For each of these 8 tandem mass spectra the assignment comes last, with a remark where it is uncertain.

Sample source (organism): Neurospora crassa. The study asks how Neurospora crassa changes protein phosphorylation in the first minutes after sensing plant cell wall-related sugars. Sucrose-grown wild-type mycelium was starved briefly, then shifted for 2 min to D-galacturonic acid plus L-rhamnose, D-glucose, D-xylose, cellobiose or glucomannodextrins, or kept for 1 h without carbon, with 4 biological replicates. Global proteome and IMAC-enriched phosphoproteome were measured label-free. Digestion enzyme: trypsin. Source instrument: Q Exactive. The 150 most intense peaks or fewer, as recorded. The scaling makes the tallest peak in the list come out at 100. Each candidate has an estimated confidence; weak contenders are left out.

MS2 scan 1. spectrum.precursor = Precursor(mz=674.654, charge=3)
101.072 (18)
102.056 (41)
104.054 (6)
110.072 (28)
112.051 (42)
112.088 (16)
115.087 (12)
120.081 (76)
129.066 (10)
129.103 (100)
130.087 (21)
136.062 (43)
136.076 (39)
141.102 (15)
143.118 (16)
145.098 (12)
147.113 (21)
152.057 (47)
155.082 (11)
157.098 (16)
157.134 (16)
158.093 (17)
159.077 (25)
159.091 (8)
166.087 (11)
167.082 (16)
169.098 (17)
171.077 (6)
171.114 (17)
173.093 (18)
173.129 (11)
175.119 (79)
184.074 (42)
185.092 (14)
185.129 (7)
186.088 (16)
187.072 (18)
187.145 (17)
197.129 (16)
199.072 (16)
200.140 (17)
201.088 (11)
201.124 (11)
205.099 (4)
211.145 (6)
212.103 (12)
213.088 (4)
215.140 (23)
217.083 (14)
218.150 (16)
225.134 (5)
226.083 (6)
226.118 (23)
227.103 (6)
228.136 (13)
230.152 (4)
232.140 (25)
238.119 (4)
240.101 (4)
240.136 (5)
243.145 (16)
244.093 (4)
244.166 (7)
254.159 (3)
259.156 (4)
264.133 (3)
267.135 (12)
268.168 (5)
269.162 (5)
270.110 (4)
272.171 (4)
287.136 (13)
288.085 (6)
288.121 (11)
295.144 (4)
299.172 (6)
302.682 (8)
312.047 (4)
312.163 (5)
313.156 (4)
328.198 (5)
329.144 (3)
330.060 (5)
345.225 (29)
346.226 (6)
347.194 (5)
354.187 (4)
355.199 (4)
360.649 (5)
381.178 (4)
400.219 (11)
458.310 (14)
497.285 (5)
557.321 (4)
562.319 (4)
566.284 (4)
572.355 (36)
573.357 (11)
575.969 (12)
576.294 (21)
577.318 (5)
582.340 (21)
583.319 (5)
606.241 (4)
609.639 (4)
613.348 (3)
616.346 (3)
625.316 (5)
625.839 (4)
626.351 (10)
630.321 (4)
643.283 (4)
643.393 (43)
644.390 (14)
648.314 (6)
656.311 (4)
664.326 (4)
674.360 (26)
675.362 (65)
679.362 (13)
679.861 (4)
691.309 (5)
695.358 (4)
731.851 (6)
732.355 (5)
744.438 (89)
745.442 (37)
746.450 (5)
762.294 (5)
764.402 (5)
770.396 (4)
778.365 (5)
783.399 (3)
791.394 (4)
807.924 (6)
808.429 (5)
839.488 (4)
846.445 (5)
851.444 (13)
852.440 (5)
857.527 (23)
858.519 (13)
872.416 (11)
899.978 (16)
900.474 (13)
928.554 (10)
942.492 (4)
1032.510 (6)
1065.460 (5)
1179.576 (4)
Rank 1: NKS[+79.9663]YDTSSEAITANIIGR selected as M+2 (very weak, 35%) / NKSYDTSS[+79.9663]EAITANIIGR selected as M+2 (very weak, 25%) / NKSYDT[+79.9663]SSEAITANIIGR selected as M+2 (very weak, 20%) / NKSYDTS[+79.9663]SEAITANIIGR selected as M+2 (very weak, 20%)
Same sequence; the site is what is uncertain.
Source protein: Acetyl-coenzyme A transporter 1 (NCU09101, Q7SFP9)
Taxon: Neurospora crassa
Measured neutral mass: 2020.940 Da (M+2 peak)
Explained peaks, assuming the first: 102.056 = immonium E, 112.088 = immonium R-NH3, 136.076 = immonium Y, 158.093 = y1-NH3, 175.119 = y1, 225.134 = b2-H2O, 226.118 = b2-NH3, 232.140 = y2, 238.119 = b4-H3PO4^2, 243.145 = b2, 270.110 = int(SEA-H2O), 287.136 = int(TAN), 288.121 = int(SEA), 299.172 = int(ANI), 312.163 = b3-H3PO4, 328.198 = y3-NH3, 345.225 = y3, 346.226 = y3 M+1, 400.219 = int(ITAN), 458.310 = y4, 572.355 = y5, 573.357 = y5 M+1, 616.346 = y12^2, 626.351 = y6-NH3, 643.393 = y6, 691.309 = b6-H3PO4, 744.438 = y7, 745.442 = y7 M+1, 746.450 = y7 M+2, 857.527 = y8, 928.554 = y9, 1065.460 = b10-H3PO4

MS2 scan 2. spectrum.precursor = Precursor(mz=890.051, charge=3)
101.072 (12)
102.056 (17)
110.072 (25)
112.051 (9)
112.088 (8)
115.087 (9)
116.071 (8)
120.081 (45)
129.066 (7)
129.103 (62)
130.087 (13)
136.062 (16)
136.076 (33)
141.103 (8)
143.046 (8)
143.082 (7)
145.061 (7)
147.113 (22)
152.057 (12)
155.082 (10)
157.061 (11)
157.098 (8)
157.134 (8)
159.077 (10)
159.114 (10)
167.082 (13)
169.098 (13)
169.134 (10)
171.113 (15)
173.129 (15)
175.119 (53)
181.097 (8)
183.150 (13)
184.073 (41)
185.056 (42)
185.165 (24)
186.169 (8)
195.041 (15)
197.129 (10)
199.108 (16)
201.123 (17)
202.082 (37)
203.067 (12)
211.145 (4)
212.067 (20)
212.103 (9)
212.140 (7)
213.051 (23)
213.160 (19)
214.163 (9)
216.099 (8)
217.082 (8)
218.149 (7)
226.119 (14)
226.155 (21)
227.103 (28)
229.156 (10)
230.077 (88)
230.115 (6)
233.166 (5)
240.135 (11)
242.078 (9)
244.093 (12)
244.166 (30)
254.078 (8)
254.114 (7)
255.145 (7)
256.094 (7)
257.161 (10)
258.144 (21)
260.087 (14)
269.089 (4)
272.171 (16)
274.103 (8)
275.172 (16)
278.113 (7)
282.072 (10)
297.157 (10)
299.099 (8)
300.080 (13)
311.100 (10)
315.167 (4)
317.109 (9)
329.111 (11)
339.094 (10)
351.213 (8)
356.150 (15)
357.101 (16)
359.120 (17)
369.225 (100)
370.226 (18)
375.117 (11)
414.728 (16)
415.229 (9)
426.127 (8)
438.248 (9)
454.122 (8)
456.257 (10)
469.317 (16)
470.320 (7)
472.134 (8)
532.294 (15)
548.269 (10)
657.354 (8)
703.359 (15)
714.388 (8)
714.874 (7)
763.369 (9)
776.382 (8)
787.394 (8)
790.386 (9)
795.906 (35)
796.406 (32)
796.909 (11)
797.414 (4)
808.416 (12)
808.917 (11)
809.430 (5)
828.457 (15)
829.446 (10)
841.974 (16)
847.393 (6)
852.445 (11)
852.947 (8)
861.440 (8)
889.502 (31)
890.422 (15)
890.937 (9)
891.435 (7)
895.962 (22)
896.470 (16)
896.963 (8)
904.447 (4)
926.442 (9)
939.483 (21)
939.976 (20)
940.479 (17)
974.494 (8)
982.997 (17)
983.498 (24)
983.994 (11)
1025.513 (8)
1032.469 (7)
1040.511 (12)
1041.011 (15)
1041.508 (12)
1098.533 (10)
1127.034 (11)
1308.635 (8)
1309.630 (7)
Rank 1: DNSGDDSSSIYNASIVDFSRS[+79.9663]PPR selected as M+2 (moderate, 70%) / DNSGDDSSSIYNASIVDFS[+79.9663]RSPPR selected as M+2 (very weak, 25%)
Same sequence; the site is what is uncertain.
Source protein: Uncharacterized protein (NCU00459, U9W3D4)
Taxon: Neurospora crassa
Measured neutral mass: 2667.131 Da (M+2 peak)
Explained peaks, assuming the first: 112.088 = immonium R-NH3, 120.081 = immonium F, 136.076 = immonium Y, 175.119 = y1, 202.082 = a2, 212.067 = b2-H2O, 213.051 = b2-NH3, 230.077 = b2, 242.078 = int(SGD-H2O), 255.145 = y2-NH3, 260.087 = int(SGD), 272.171 = y2, 299.099 = b3-H2O, 300.080 = b3-NH3, 317.109 = b3, 351.213 = y3-H2O, 357.101 = b4-NH3, 369.225 = y3, 370.226 = y3 M+1, 375.117 = int(SGDD), 414.728 = y7-H3PO4^2, 415.229 = y7-H3PO4^2 M+1, 438.248 = y4-H3PO4, 472.134 = b5-NH3, 657.354 = y12-H3PO4^2, 763.369 = y13^2, 795.906 = y14-H3PO4^2, 796.406 = y14-H3PO4^2 M+1, 796.909 = y14-H3PO4^2 M+2, 797.414 = y14-H3PO4^2 M+3, 852.445 = y15-H3PO4^2, 852.947 = y15-H3PO4^2 M+1, 895.962 = y16-H3PO4^2, 896.470 = y16-H3PO4^2 M+1, 939.483 = y17-H3PO4^2, 982.997 = y18-H3PO4^2, 983.498 = y18-H3PO4^2 M+1, 983.994 = y18-H3PO4^2 M+2, 1040.511 = y19-H3PO4^2, 1041.011 = y19-H3PO4^2 M+1, 1041.508 = y19-H3PO4^2 M+2

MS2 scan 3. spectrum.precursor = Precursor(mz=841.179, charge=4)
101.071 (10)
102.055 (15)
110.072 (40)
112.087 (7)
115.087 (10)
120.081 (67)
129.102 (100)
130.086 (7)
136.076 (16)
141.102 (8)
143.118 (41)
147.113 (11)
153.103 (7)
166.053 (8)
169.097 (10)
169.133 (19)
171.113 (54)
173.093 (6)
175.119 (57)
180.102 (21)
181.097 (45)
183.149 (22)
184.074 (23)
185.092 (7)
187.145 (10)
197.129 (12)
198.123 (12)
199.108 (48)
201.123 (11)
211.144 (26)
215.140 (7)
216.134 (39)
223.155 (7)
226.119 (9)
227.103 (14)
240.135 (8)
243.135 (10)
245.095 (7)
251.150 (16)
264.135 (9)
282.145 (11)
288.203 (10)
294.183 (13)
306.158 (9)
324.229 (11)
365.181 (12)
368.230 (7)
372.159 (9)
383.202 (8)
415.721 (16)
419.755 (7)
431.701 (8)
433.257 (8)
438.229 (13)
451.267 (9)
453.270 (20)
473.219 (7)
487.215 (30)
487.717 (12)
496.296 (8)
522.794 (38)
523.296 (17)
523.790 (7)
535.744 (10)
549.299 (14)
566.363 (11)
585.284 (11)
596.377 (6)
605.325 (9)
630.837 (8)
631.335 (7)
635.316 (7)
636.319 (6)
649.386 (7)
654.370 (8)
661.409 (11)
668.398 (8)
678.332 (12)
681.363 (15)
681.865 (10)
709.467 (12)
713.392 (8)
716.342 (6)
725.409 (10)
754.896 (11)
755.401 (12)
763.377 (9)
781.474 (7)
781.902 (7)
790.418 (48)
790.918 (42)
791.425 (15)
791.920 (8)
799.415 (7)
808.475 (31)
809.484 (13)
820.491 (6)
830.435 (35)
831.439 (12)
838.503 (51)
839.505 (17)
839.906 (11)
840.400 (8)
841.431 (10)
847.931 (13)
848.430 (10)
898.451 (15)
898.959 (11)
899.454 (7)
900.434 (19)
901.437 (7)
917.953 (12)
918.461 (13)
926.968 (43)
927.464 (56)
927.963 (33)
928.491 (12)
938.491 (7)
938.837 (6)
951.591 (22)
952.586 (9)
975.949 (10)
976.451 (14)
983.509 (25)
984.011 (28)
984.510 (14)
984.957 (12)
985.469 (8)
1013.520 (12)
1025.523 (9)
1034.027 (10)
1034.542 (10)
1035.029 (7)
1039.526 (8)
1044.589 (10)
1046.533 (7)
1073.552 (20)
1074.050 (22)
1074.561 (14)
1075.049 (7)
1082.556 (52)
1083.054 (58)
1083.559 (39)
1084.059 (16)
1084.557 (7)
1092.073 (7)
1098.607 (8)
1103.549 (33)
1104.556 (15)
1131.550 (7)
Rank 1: GLSKPLLELM[+15.9949]PTLGTDAFTFS[+79.9663]PIRESTVSR selected as M+2 (moderate, 80%) / GLSKPLLELM[+15.9949]PTLGTDAFT[+79.9663]FSPIRESTVSR selected as M+2 (very weak, 10%)
Same sequence; the site is what is uncertain.
Source protein: Thiamine thiazole synthase (NCU06110, Q1K6I4)
Taxon: Neurospora crassa
Measured neutral mass: 3360.687 Da (M+2 peak)
Explained peaks, assuming the first: 102.055 = immonium E, 112.087 = immonium R-NH3, 120.081 = immonium F, 143.118 = a2, 153.103 = b2-H2O, 171.113 = b2, 175.119 = y1, 240.135 = b3-H2O, 324.229 = int(PLL), 368.230 = b4-H2O, 419.755 = b8^2, 453.270 = int(PLLE), 522.794 = y9^2, 523.296 = y9^2 M+1, 549.299 = y5, 585.284 = int(PTLGTD), 596.377 = b6, 630.837 = y11-H3PO4^2, 631.335 = y11-H3PO4^2 M+1, 681.363 = y12-H3PO4^2, 681.865 = y12-H3PO4^2 M+1, 709.467 = b7, 713.392 = int(PLLELM[+15.9949]), 725.409 = b14-NH3^2, 754.896 = y13-H3PO4^2, 755.401 = y13-H3PO4^2 M+1, 790.418 = y14-H3PO4^2, 790.918 = y14-H3PO4^2 M+1, 791.425 = y14-H3PO4^2 M+2, 791.920 = y14-H3PO4^2 M+3, 820.491 = b8-H2O, 838.503 = b8, 839.505 = b8 M+1, 847.931 = y15-H3PO4^2, 848.430 = y15-H3PO4^2 M+1, 898.451 = y16-H3PO4^2, 898.959 = y16-H3PO4^2 M+1, 899.454 = y16-H3PO4^2 M+2, 926.968 = y17-H3PO4^2, 927.464 = y17-H3PO4^2 M+1, 927.963 = y17-H3PO4^2 M+2, 951.591 = b9, 952.586 = b9 M+1, 975.949 = y17^2, 976.451 = y17^2 M+1, 983.509 = y18-H3PO4^2, 984.011 = y18-H3PO4^2 M+1, 984.510 = y18-H3PO4^2 M+2, 1034.027 = y19-H3PO4^2, 1044.589 = y9, 1082.556 = y20-H3PO4^2, 1083.054 = y20-H3PO4^2 M+1, 1083.559 = y20-H3PO4^2 M+2, 1084.059 = y20-H3PO4^2 M+3, 1131.550 = y20^2

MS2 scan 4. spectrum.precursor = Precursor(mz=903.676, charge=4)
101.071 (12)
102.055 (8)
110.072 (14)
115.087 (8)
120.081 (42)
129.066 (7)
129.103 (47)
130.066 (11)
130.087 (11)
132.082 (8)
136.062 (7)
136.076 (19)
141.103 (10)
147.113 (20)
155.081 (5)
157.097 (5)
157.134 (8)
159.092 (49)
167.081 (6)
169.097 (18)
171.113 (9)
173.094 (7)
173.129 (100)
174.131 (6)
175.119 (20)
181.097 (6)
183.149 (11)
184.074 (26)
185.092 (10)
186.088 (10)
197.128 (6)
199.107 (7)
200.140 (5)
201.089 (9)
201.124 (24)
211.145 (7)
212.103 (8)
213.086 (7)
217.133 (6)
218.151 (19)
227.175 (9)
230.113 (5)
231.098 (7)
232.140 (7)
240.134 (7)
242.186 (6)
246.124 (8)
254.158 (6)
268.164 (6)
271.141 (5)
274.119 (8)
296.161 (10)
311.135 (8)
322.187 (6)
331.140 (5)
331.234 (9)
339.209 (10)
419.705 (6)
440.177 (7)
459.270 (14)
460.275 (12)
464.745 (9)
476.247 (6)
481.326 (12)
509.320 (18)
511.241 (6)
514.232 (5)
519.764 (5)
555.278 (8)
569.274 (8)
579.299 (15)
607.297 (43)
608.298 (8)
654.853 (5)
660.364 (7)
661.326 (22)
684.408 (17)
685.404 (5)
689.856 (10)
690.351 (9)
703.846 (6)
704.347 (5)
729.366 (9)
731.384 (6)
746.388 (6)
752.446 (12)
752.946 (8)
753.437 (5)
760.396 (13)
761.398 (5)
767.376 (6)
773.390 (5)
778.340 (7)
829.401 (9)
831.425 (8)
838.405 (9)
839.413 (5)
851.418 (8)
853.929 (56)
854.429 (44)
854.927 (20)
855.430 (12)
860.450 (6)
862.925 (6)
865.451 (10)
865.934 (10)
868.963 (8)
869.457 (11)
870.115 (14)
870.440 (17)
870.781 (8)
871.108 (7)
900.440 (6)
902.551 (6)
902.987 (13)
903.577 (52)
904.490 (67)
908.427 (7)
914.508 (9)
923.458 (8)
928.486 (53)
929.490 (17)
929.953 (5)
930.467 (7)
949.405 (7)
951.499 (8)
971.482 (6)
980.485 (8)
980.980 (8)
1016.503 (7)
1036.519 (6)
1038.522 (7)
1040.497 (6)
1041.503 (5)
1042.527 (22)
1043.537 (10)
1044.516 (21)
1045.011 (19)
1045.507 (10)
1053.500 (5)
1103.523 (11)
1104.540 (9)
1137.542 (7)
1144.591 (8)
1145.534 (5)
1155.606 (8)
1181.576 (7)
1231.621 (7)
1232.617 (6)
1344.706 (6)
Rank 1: SIPSGS[+79.9663]EKQAALSWGATEGQAELKDEQAAEEIAK selected as M+2 (very weak, 30%) / SIPS[+79.9663]GSEKQAALSWGATEGQAELKDEQAAEEIAK selected as M+2 (very weak, 30%) / S[+79.9663]IPSGSEKQAALSWGATEGQAELKDEQAAEEIAK selected as M+2 (very weak, 20%)
Same sequence; the site is what is uncertain.
Measured neutral mass: 3610.675 Da (M+2 peak)
Explained peaks, assuming the first: 101.071 = immonium Q, 102.055 = immonium E, 129.103 = y1-H2O, 130.087 = y1-NH3, 147.113 = y1, 159.092 = immonium W, 173.129 = a2, 174.131 = a2 M+1, 200.140 = y2-H2O, 201.124 = b2, 212.103 = int(GAT-H2O), 218.151 = y2, 230.113 = int(GAT), 271.141 = int(QAA), 331.140 = int(SWG), 331.234 = y3, 519.764 = b11-H3PO4^2, 660.364 = y6, 731.384 = y7, 865.451 = y16^2, 929.953 = y17^2, 971.482 = y9-NH3, 980.485 = y18^2, 980.980 = y18^2 M+1, 1038.522 = b11-H3PO4, 1044.516 = y20^2, 1045.011 = y20^2 M+1, 1045.507 = y20^2 M+2, 1103.523 = y10, 1137.542 = y21^2, 1231.621 = y11, 1232.617 = y11 M+1, 1344.706 = y12

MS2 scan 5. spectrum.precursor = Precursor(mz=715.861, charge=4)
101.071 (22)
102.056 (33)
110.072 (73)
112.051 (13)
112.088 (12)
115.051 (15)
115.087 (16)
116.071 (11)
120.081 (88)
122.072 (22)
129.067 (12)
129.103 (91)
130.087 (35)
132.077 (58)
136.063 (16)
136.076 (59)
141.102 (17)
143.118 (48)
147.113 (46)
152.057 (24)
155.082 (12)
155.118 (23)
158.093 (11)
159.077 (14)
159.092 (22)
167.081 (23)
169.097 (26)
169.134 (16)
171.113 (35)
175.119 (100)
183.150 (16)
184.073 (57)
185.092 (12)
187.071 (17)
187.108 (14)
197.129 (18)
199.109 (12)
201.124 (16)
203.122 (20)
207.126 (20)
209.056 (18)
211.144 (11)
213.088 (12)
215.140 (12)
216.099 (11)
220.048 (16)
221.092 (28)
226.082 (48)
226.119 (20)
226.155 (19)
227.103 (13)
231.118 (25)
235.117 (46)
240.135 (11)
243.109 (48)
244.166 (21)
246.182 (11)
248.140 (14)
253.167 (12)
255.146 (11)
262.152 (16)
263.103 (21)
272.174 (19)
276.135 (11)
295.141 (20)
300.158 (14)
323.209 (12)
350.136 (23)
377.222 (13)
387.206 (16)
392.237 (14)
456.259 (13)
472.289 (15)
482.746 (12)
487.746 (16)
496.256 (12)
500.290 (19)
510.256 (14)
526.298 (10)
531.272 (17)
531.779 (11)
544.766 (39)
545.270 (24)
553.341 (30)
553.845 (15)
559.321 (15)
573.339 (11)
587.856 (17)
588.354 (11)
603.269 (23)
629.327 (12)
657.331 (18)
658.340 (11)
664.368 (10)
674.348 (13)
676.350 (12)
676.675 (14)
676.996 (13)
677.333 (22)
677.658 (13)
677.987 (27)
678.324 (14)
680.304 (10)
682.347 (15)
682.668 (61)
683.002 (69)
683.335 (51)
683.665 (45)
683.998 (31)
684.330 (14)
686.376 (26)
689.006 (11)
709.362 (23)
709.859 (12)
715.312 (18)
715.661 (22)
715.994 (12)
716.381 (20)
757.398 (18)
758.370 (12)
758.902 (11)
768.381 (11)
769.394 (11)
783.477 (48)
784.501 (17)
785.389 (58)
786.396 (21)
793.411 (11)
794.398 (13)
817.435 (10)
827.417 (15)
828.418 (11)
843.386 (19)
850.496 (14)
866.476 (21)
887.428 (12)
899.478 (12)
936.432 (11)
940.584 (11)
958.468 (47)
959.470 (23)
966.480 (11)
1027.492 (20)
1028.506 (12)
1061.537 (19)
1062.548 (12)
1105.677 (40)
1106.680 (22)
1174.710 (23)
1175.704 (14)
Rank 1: NQSGISSSATEGPVGSKS[+79.9663]PPKPLTPSIR selected as M+1 (strong, 85%) / NQSGISSSATEGPVGS[+79.9663]KSPPKPLTPSIR selected as M+1 (very weak, 5%)
Same sequence; the site is what is uncertain.
Source protein: SMP-LTD domain-containing protein (NCU01947, Q7SDY9)
Taxon: Neurospora crassa
Measured neutral mass: 2859.415 Da (M+1 peak)
Explained peaks, assuming the first: 101.071 = immonium Q, 102.056 = immonium E, 112.088 = immonium R-NH3, 158.093 = y1-NH3, 175.119 = y1, 226.082 = b2-NH3, 243.109 = b2, 392.237 = y7^2, 472.289 = y4, 553.341 = y10^2, 553.845 = y10^2 M+1, 573.339 = y5, 587.856 = y11-H3PO4^2, 588.354 = y11-H3PO4^2 M+1, 783.477 = y7, 785.389 = b17-H2O^2, 850.496 = y17-H3PO4^2, 899.478 = y17^2, 1105.677 = y10, 1106.680 = y10 M+1, 1174.710 = y11-H3PO4, 1175.704 = y11-H3PO4 M+1

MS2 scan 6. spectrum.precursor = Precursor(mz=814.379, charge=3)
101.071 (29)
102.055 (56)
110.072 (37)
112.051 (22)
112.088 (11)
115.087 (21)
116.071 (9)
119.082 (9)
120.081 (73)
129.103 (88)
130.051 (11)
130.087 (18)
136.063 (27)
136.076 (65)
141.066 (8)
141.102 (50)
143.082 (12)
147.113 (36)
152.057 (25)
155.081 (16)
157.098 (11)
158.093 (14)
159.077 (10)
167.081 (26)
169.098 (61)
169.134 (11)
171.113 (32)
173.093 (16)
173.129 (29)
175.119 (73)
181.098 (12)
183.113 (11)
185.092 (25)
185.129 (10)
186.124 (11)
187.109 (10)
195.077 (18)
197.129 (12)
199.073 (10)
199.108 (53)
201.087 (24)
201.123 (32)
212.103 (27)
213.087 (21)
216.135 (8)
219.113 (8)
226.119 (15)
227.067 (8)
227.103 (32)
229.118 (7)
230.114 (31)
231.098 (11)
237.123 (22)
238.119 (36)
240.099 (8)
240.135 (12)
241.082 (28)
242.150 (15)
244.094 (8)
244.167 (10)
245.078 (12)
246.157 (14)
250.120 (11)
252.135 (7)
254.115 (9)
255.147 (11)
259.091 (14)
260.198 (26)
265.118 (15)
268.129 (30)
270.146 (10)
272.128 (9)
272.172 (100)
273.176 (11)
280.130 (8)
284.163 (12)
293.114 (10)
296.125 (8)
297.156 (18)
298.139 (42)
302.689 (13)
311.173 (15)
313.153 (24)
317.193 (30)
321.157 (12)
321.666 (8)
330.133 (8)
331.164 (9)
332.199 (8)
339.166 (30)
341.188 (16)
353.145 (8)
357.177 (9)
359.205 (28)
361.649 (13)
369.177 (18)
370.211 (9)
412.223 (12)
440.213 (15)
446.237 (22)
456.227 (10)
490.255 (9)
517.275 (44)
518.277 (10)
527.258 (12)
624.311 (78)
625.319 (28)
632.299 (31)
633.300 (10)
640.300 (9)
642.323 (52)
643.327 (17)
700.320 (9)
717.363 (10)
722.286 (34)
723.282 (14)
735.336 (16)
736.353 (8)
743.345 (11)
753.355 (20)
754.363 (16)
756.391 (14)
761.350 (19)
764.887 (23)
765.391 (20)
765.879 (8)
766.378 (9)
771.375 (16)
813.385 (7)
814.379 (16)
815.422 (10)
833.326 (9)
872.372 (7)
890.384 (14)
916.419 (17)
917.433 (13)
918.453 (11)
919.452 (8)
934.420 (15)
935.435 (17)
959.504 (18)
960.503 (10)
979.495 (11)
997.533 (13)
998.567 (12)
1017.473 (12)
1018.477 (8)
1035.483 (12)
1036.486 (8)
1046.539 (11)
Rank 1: TPS[+79.9663]APAPAQHN[+0.9840]ELSPSATVEDLK (weak, 60%) / TPS[+79.9663]APAPAQHNELSPSATVEDLK selected as M+1 (very weak, 10%) / TPS[+79.9663]APAPAQ[+0.9840]HNELSPSATVEDLK (very weak, 10%)
Deamidation and a 13C precursor both add about 1 Da.
Measured neutral mass: 2440.115 Da
Explained peaks, assuming the first: 101.071 = immonium Q, 102.055 = immonium E, 110.072 = immonium H, 129.103 = y1-H2O, 130.087 = y1-NH3, 147.113 = y1, 171.113 = a2, 181.098 = b2-H2O, 199.108 = b2, 260.198 = y2, 268.129 = b3-H3PO4, 339.166 = b4-H3PO4, 814.379 = precursor^3, 959.504 = y9, 960.503 = y9 M+1, 1046.539 = y10

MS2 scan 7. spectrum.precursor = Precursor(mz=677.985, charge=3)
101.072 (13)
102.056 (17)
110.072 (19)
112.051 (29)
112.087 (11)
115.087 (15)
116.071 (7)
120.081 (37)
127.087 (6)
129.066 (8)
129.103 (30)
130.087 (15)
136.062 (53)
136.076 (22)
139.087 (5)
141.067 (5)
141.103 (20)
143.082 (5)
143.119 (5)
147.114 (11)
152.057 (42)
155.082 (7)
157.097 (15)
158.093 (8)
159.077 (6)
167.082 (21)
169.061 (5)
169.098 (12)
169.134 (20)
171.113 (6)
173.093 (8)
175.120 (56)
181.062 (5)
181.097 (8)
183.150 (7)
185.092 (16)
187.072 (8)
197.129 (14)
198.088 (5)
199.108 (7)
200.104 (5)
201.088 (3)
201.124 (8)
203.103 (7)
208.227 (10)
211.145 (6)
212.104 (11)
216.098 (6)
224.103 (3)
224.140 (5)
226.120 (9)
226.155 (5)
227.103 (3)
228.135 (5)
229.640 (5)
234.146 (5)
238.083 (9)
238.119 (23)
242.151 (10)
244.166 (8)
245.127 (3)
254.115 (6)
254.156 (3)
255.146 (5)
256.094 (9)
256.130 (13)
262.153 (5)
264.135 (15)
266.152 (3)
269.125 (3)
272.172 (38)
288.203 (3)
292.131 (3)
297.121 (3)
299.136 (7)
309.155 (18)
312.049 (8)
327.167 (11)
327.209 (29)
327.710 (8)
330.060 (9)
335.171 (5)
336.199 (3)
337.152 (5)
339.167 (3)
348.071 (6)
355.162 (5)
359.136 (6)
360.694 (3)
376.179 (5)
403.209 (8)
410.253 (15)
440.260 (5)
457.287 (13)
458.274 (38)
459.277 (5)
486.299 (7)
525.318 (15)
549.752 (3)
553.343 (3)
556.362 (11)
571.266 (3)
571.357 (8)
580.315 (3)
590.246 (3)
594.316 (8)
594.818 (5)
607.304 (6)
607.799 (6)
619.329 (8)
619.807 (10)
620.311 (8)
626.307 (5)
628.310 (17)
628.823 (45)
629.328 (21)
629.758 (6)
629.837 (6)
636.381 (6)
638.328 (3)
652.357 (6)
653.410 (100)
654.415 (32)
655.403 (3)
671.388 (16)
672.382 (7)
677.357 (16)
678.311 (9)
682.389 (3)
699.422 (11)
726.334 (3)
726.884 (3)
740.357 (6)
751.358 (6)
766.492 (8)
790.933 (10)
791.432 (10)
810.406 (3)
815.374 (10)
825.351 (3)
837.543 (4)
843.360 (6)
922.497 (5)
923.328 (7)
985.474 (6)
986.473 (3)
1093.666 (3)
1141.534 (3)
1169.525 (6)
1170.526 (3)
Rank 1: none found
Measured neutral mass: 2030.933 Da

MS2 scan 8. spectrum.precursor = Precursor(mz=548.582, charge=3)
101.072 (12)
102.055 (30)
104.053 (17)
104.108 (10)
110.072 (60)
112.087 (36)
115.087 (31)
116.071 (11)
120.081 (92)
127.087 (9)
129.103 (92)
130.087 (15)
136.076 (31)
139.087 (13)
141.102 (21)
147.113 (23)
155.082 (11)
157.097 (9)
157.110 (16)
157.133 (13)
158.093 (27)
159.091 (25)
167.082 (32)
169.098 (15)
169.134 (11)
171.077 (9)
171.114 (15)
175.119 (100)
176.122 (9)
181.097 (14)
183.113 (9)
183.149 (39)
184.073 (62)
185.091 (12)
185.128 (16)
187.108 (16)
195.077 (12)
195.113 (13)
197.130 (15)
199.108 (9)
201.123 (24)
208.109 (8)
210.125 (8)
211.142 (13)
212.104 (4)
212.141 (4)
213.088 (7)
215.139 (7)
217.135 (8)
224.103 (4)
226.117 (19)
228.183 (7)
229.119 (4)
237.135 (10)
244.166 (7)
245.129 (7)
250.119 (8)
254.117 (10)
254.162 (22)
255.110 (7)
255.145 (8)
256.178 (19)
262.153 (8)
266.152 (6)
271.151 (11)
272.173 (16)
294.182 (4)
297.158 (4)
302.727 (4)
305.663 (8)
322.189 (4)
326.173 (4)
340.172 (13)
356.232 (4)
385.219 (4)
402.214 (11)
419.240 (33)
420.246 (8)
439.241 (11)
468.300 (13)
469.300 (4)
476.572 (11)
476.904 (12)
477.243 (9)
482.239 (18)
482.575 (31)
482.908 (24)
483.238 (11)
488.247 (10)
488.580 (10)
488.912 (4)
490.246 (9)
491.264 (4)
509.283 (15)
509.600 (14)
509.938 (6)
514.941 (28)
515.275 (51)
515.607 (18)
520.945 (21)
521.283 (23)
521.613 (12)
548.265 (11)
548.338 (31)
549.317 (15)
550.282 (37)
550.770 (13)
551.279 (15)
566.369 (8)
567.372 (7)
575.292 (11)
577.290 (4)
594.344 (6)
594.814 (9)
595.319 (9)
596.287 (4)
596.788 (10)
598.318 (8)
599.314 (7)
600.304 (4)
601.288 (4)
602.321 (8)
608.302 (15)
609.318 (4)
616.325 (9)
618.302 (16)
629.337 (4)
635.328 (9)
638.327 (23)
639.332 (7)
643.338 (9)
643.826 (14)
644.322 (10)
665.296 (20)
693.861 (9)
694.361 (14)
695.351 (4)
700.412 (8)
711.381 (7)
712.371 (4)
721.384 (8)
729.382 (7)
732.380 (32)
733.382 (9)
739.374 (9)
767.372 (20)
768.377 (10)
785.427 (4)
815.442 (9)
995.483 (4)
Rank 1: RVPSS[+79.9663]EELDMPFR selected as M+1 (weak, 55%) / RVPS[+79.9663]SEELDMPFR selected as M+1 (weak, 40%)
Same sequence; the site is what is uncertain.
Source protein: RRM domain-containing protein (NCU02286, Q7S583)
Taxon: Neurospora crassa
Measured neutral mass: 1642.724 Da (M+1 peak)
Explained peaks, assuming the first: 102.055 = immonium E, 104.053 = immonium M, 112.087 = immonium R-NH3, 120.081 = b2-NH3^2, 157.110 = y1-H2O, 158.093 = y1-NH3, 175.119 = y1, 176.122 = y1 M+1, 210.125 = y3^2, 228.183 = a2, 255.145 = b5-H3PO4^2, 256.178 = b2, 322.189 = y2, 402.214 = y3-NH3, 419.240 = y3, 420.246 = y3 M+1, 509.283 = b5-H3PO4, 550.282 = y4, 638.327 = b6-H3PO4, 639.332 = b6-H3PO4 M+1, 767.372 = b7-H3PO4, 768.377 = b7-H3PO4 M+1, 995.483 = b9-H3PO4